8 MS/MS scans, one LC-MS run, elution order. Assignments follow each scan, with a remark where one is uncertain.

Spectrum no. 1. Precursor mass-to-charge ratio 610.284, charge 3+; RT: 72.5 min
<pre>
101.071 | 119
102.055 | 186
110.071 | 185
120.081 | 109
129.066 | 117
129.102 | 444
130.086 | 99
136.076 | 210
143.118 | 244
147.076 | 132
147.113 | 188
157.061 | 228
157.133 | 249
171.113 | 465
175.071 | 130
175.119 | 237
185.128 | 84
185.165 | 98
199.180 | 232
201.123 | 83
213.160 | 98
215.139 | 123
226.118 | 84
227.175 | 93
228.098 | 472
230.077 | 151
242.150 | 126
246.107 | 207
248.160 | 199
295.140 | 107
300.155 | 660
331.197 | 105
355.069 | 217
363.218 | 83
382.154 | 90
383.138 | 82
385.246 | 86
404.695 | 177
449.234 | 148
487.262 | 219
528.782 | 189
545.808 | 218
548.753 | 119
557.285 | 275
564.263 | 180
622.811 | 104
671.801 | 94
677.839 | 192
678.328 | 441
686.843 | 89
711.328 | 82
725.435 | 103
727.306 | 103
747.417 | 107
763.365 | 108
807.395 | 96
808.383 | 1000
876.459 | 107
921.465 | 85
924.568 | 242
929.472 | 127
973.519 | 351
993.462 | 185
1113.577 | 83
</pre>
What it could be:
  SSAIQMGT[Phospho]PELEKETK: 0.98
Mods: phosphorylation on T8; Calculated monoisotopic mass: 1827.8325 Da; Bond coverage: 8 of 15; Stretches of unproven order: I4-Q5, M6-T8, L11-E14
Fragment annotation: 101.071 -> immonium Q, 102.055 -> immonium E, 129.102 -> y1-H2O, 130.086 -> y1-NH3, 147.076 -> a2, 147.113 -> y1, 157.061 -> b2-H2O, 175.071 -> b2, 228.098 -> b3-H2O, 246.107 -> b3, 248.160 -> y2, 487.262 -> y8(2+), 528.782 -> y9-H3PO4(2+), 557.285 -> y10-H3PO4(2+), 622.811 -> y11-H3PO4(2+), 671.801 -> y11(2+), 677.839 -> b13-H3PO4(2+), 686.843 -> y12-H3PO4(2+), 747.417 -> y6, 876.459 -> y7, 973.519 -> y8, 1113.577 -> y10-H3PO4

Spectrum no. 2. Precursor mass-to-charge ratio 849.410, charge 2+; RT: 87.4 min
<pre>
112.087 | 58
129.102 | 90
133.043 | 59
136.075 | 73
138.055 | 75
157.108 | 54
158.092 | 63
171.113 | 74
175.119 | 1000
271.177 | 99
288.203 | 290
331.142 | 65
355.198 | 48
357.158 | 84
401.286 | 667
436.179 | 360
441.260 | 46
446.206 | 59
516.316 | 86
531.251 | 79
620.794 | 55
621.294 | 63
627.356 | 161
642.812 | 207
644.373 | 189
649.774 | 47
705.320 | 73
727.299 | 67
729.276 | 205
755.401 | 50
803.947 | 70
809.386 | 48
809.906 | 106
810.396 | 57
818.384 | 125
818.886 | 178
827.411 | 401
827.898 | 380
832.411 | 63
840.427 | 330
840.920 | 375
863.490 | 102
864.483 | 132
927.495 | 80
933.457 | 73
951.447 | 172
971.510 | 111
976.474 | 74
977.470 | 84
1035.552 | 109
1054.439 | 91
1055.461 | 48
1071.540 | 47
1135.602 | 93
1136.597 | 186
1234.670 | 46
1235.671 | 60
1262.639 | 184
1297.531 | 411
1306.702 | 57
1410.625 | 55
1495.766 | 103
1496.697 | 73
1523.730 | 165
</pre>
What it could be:
  IGAGDYQPTEQDILR plus a sodium ion in place of a proton (+21.982 Da), site not determined: 0.90
Fragment annotation: 112.087 -> immonium R-NH3, 136.075 -> immonium Y, 157.108 -> y1-H2O, 158.092 -> y1-NH3, 171.113 -> b2, 175.119 -> y1, 271.177 -> y2-NH3, 288.203 -> y2, 401.286 -> y3, 436.179 -> b5, 516.316 -> y4, 644.373 -> y5, 727.299 -> b7, 755.401 -> y6-H2O, 971.510 -> y8, 1054.439 -> b10, 1262.639 -> y10, 1297.531 -> b12, 1410.625 -> b13

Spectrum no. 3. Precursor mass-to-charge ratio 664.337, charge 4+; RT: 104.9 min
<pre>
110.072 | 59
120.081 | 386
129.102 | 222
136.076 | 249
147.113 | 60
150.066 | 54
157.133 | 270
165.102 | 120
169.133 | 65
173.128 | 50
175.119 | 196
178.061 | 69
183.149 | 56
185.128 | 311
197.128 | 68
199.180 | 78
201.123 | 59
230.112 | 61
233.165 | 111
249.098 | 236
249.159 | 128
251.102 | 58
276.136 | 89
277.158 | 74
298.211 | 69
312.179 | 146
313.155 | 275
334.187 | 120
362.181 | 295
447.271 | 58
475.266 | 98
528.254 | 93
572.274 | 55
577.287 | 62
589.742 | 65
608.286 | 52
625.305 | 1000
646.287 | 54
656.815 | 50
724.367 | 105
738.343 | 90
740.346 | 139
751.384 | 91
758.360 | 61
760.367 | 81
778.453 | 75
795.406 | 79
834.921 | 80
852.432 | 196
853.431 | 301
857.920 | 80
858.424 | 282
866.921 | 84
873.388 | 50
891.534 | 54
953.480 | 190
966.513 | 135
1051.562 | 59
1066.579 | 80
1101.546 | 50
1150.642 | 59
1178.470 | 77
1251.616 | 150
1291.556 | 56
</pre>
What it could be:
  ALIPHC[Trioxidation]SEGKDLYILTGAVPSEHR: 0.75
Fragment annotation: 110.072 -> immonium H, 136.076 -> immonium Y, 157.133 -> a2, 169.133 -> internal VP-CO, 175.119 -> y1, 185.128 -> b2, 197.128 -> internal VP, 230.112 -> internal TGA, 298.211 -> b3, 312.179 -> y2, 313.155 -> y5(2+), 362.181 -> b10(3+), 528.254 -> y4, 608.286 -> y5-NH3, 625.305 -> y5, 656.815 -> b12(2+), 724.367 -> y6, 738.343 -> b13(2+), 795.406 -> y7, 852.432 -> y8, 953.480 -> y9, 1066.579 -> y10

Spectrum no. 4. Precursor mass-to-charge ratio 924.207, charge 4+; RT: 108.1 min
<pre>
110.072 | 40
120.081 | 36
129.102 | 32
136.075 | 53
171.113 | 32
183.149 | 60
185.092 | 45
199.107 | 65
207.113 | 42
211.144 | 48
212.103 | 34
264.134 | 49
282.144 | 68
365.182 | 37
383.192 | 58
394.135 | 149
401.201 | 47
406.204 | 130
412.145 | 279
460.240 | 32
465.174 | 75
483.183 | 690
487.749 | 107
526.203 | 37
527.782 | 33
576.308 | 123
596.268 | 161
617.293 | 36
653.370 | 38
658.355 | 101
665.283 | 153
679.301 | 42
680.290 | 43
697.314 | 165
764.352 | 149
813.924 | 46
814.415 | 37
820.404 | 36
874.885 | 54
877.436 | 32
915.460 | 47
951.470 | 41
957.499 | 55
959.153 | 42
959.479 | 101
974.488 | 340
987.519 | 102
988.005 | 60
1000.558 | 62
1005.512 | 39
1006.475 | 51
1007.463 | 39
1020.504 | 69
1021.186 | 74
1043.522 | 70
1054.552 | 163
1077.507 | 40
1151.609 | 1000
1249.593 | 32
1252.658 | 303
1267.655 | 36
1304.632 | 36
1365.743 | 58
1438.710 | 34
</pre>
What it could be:
  YAPTTTPSPEDGFEVQPLHPDKAQIPIVGSN[Deamidated]GSSR: 0.85
Mods: deamidation on N31; Calculated monoisotopic mass: 3692.7958 Da; Bond coverage: 10 of 34; Stretches of unproven order: Y1-T6, P7-S8, P9-D11, G12-Q16, P17-H19, P20-I25, G29-N31, G32-R35
Fragment annotation: 110.072 -> immonium H, 120.081 -> immonium F, 136.075 -> immonium Y, 207.113 -> a2, 264.134 -> internal PSP-H2O, 282.144 -> internal PSP, 383.192 -> internal TPSP, 401.201 -> internal PTTT, 406.204 -> y4, 487.749 -> y10(2+), 617.293 -> b6-H2O, 665.283 -> y7, 764.352 -> y8, 813.924 -> y16(2+), 877.436 -> y9, 959.153 -> y27(3+), 959.479 -> y27(3+) iso1, 974.488 -> y10, 987.519 -> y19(2+), 1020.504 -> y29(3+), 1267.655 -> y24(2+)

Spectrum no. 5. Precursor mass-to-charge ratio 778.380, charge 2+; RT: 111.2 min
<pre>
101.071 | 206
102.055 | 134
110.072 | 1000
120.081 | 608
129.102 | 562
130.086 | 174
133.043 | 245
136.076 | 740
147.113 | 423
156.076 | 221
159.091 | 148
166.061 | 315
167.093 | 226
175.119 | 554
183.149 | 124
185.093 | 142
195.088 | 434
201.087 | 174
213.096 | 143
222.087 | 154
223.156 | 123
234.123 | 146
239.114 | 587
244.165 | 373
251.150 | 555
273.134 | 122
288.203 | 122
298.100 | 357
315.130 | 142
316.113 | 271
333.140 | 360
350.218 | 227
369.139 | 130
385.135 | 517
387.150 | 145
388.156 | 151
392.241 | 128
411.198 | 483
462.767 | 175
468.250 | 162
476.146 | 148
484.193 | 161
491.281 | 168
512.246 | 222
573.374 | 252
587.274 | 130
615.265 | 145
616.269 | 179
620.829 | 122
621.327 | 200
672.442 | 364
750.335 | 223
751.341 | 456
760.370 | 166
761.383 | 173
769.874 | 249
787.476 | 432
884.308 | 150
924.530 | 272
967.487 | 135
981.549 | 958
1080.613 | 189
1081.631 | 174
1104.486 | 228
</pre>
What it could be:
  [Formyl]-ATDC[Carbamidomethyl]VGHDVATLLR: 0.65
  AT[Formyl]DC[Carbamidomethyl]VGHDVATLLR: 0.20
Positional isomers that this scan does not fully resolve.
Fragment annotation (top candidate): 110.072 -> immonium H, 133.043 -> immonium C(cam), 175.119 -> y1, 201.087 -> b2, 288.203 -> y2, 298.100 -> b3-H2O, 316.113 -> b3, 462.767 -> y8(2+), 476.146 -> b4, 491.281 -> y9(2+), 573.374 -> y5, 620.829 -> y11(2+), 672.442 -> y6, 769.874 -> parent-NH3(2+), 787.476 -> y7, 884.308 -> b8, 924.530 -> y8, 981.549 -> y9, 1080.613 -> y10

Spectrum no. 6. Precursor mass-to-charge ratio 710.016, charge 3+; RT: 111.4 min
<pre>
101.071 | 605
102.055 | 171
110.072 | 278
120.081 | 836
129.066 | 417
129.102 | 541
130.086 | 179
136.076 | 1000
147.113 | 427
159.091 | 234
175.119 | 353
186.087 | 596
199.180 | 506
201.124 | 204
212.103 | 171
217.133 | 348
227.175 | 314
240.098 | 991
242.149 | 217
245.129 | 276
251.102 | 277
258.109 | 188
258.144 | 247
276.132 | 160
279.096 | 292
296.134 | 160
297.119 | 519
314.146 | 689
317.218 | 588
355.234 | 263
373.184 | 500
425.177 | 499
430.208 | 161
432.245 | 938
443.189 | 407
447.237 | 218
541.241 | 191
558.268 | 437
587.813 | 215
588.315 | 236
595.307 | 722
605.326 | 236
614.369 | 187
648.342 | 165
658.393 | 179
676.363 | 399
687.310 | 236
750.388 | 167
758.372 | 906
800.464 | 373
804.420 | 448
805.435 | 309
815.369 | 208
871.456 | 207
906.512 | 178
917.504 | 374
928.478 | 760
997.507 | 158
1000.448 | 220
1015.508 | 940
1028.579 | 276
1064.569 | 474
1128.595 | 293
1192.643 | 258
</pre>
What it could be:
  EQGQPFQGQLSGLYYN[Deamidated]GLK: 0.99
Mods: deamidation on N16; Calculated monoisotopic mass: 2127.0273 Da; Bond coverage: 13 of 18; Stretches of unproven order: E1-Q2, G3-Q4, P5-F6, G8-Q9, G17-L18
Fragment annotation: 101.071 -> immonium Q, 102.055 -> a1, 120.081 -> immonium F, 129.102 -> y1-H2O, 130.086 -> y1-NH3, 136.076 -> immonium Y, 147.113 -> y1, 186.087 -> internal QG, 201.124 -> internal LS, 217.133 -> internal PF-CO, 240.098 -> b2-H2O, 242.149 -> internal QL, 245.129 -> internal PF, 251.102 -> internal YN[Deamidated]-CO, 258.109 -> b2, 258.144 -> internal LSG, 276.132 -> internal FQ, 279.096 -> internal YN[Deamidated], 297.119 -> b3-H2O, 314.146 -> internal QGQ, 317.218 -> y3, 373.184 -> internal QPF, 425.177 -> b4-H2O, 430.208 -> internal GQPF, 432.245 -> y4, 443.189 -> b4, 558.268 -> internal PFQGQ, 595.307 -> y5, 687.310 -> b6, 758.372 -> y6, 815.369 -> b7, 871.456 -> y7, 928.478 -> y8, 997.507 -> y9-H2O, 1000.448 -> b9, 1015.508 -> y9, 1128.595 -> y10

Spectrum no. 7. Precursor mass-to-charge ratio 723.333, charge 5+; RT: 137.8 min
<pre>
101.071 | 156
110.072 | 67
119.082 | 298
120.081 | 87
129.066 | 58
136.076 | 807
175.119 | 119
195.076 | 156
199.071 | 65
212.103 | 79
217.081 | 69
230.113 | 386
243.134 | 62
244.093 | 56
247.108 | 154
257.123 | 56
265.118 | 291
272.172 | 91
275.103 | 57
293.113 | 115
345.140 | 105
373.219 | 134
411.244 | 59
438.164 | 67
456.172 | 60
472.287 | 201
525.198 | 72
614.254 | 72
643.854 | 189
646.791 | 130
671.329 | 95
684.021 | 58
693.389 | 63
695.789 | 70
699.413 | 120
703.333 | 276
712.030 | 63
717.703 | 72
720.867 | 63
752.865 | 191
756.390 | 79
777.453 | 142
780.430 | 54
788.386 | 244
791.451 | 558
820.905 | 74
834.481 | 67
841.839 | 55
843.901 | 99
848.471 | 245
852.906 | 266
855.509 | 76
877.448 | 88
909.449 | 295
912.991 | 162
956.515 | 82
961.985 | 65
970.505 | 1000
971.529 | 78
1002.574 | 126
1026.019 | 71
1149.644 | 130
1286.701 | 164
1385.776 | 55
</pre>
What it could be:
  EYYSEADASHC[Carbamidomethyl]IQQILEAVLH[Oxidation]C[Carbamidomethyl]HQM[Oxidation]GVVHR: 0.20
  EYYSEADASHC[Carbamidomethyl]IQQILEAVLHC[Carbamidomethyl]H[Oxidation]QM[Oxidation]GVVHR: 0.15
Positional isomers that this scan does not fully resolve.
Fragment annotation (top candidate): 101.071 -> immonium Q, 110.072 -> immonium H, 136.076 -> immonium Y, 175.119 -> y1, 265.118 -> a2, 275.103 -> b2-H2O, 293.113 -> b2, 345.140 -> internal ADAS, 411.244 -> y3, 438.164 -> b3-H2O, 456.172 -> b3, 525.198 -> b4-H2O, 646.791 -> y10(2+), 671.329 -> y11-CH4SO(2+), 703.333 -> y11(2+), 720.867 -> y12-CH4SO(2+), 752.865 -> y12(2+), 756.390 -> y13-CH4SO(2+), 788.386 -> y13(2+), 820.905 -> y14-CH4SO(2+), 841.839 -> b14(2+), 843.901 -> y14-H2O(2+), 852.906 -> y14(2+), 877.448 -> y15-CH4SO(2+), 909.449 -> y15(2+)

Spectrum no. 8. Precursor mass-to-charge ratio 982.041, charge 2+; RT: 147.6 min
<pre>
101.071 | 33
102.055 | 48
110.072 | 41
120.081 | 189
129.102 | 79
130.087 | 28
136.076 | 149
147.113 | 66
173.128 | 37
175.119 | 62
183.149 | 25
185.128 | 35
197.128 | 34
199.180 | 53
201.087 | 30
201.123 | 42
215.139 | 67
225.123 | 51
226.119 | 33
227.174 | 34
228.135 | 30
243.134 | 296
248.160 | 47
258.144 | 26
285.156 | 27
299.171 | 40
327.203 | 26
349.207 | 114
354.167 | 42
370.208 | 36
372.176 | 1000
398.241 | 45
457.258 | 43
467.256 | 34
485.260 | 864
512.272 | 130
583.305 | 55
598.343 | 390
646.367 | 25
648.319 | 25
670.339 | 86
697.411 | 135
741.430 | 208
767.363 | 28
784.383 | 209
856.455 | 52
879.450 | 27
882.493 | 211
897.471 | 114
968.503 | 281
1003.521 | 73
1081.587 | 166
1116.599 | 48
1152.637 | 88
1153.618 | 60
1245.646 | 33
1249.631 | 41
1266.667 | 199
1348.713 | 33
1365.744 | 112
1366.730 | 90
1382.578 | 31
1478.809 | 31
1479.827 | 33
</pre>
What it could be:
  [Formyl]-TLELLVNAIAINSAYTTK: 0.90
Mods: formylation on the N-terminus; Calculated monoisotopic mass: 1962.0674 Da; Bond coverage: 15 of 17; Stretches of unproven order: T1-L2, N7-A8
Fragment annotation: 102.055 -> a1, 129.102 -> y1-H2O, 130.087 -> y1-NH3, 136.076 -> immonium Y, 147.113 -> y1, 185.128 -> internal AI, 199.180 -> internal LL-CO, 215.139 -> a2, 225.123 -> b2-H2O, 227.174 -> internal LL, 228.135 -> internal IN, 243.134 -> b2, 248.160 -> y2, 285.156 -> internal VNA, 299.171 -> internal NAI, 327.203 -> internal LVN, 349.207 -> y3, 354.167 -> b3-H2O, 370.208 -> internal NAIA, 372.176 -> b3, 398.241 -> internal LVNA, 485.260 -> b4, 512.272 -> y4, 583.305 -> y5, 598.343 -> b5, 670.339 -> y6, 697.411 -> b6, 767.363 -> y7-NH3, 784.383 -> y7, 879.450 -> y8-H2O, 882.493 -> b8, 897.471 -> y8, 968.503 -> y9, 1081.587 -> y10, 1249.631 -> y12-NH3, 1266.667 -> y12, 1348.713 -> y13-NH3, 1365.744 -> y13, 1478.809 -> y14

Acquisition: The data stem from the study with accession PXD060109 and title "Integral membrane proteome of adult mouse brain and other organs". Taxonomy: Mus musculus. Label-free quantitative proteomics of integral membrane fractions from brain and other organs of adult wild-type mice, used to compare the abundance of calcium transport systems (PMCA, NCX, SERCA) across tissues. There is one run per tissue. Conditions of this sample: genotype: wild type; material: forebrain; extract: integral membrane fraction (carbonate-extracted); time: adult. The protein sample was treated with trypsin for digestion.